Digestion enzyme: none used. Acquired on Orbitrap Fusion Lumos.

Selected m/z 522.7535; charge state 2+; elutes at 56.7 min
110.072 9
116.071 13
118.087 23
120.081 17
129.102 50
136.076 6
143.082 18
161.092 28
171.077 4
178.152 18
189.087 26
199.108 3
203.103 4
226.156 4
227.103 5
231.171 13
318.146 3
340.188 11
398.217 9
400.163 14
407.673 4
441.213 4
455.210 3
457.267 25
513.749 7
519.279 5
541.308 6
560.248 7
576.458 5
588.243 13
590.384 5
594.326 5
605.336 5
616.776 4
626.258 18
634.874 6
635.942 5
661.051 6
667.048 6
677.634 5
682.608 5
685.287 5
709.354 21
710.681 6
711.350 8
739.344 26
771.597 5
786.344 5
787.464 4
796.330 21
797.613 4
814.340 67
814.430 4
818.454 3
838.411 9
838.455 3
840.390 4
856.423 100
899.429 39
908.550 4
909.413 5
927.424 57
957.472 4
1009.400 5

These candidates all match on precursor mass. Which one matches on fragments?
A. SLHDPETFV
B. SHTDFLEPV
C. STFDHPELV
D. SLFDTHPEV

C, namely STFDHPELV.

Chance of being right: 0.99
What each peak is:
110.072: immonium H
118.087: y1
120.081: immonium F
161.092: a2
171.077: b2-H2O
189.087: b2
199.108: internal-PE-CO
227.103: internal-PE
231.171: y2
318.146: b3-H2O
340.188: internal-PEL
400.163: internal-FDH
407.673: b7^2
455.210: b8-H2O^2
457.267: y4
513.749: precursor-H2O^2
560.248: a5
588.243: b5
594.326: y5
709.354: y6
786.344: a7
796.330: b7-H2O
814.340: b7
838.411: y7-H2O
856.423: y7
899.429: a8
909.413: b8-H2O
927.424: b8
957.472: y8